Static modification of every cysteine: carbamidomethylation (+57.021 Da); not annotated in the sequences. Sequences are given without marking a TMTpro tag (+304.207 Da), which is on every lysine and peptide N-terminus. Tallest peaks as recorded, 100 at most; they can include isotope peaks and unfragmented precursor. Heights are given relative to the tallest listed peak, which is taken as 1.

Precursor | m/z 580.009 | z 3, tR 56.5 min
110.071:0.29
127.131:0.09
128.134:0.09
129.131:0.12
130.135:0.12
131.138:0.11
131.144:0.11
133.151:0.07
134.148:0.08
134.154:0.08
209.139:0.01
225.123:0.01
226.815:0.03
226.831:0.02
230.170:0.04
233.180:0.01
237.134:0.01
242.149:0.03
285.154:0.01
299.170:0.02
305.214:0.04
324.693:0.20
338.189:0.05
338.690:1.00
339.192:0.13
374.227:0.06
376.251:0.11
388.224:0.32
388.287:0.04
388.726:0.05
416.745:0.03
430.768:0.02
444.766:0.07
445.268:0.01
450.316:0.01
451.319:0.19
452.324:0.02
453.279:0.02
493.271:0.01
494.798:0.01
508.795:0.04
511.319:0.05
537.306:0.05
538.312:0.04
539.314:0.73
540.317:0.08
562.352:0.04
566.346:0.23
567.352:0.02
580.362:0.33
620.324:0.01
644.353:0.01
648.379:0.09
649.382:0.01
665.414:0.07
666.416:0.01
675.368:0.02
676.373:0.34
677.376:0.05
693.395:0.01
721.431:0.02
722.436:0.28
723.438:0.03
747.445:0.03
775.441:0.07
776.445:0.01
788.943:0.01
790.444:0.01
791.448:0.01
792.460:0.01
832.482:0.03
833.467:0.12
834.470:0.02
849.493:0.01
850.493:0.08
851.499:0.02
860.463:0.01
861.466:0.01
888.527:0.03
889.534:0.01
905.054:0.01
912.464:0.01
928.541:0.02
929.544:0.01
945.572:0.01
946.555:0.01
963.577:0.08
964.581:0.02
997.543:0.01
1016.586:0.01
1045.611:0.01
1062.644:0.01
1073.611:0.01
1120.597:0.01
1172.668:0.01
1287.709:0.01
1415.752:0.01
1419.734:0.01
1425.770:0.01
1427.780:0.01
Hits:
1. AYHVLQGVDK, 99%
Mods: only the fixed ones; Intensity explained: 84%; Cleavages seen: 9 of 9; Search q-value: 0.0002; Measured neutral mass: 1737.005 Da
Fragment ions: [(338.69, "b3(2+)"), (539.31, "b2"), (676.37, "b3"), (388.22, "b4(2+)"), (110.07, "imm. H"), (722.44, "y4"), (566.35, "y2"), (451.32, "y1"), (339.19, "b3(2+)+i"), (129.13, "tag reporter"), (130.14, "tag reporter"), (833.47, "y5-17"), (376.25, "b1"), (131.14, "tag reporter"), (131.14, "tag reporter"), (128.13, "tag reporter"), (127.13, "tag reporter"), (648.38, "a3"), (963.58, "y6"), (134.15, "tag reporter"), (134.15, "tag reporter"), (540.32, "b2+i"), (850.49, "y5"), (665.41, "y3"), (133.15, "tag reporter"), (775.44, "b4"), (444.77, "b5(2+)"), (677.38, "b3+i"), (511.32, "a2"), (537.31, "b7(2+)"), (388.73, "b4(2+)+i"), (305.21, "intact tag"), (508.80, "b6(2+)"), (747.45, "a4"), (723.44, "y4+i"), (832.48, "y5-18"), (242.15, "internal LQ"), (888.53, "b5"), (416.75, "y5-18(2+)"), (964.58, "y6+i"), (299.17, "internal LQG"), (567.35, "y2+i"), (452.32, "y1+i"), (834.47, "y5-17+i"), (851.50, "y5+i"), (776.45, "b4+i"), (445.27, "b5(2+)+i"), (1062.64, "y7"), (649.38, "a3+i"), (209.14, "internal HV-28"), (889.53, "b5+i"), (666.42, "y3+i"), (285.15, "internal QGV"), (237.13, "internal HV"), (1172.67, "b8"), (644.35, "b9(2+)"), (1073.61, "b7"), (1045.61, "y7-17"), (945.57, "y6-18"), (1016.59, "b6"), (1287.71, "b9"), (946.56, "y6-17")]

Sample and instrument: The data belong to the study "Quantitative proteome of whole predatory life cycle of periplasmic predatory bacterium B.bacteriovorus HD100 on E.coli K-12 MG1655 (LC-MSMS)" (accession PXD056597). Material from Bdellovibrio bacteriovorus HD100 was analysed. Sample details: strain: HD100 and K-12 MG1655; material: cell pellet; genotype: wild type; medium: Ca/HEPES buffer. For digestion, trypsin was used. Measurements were performed with Orbitrap Fusion Lumos as the instrument.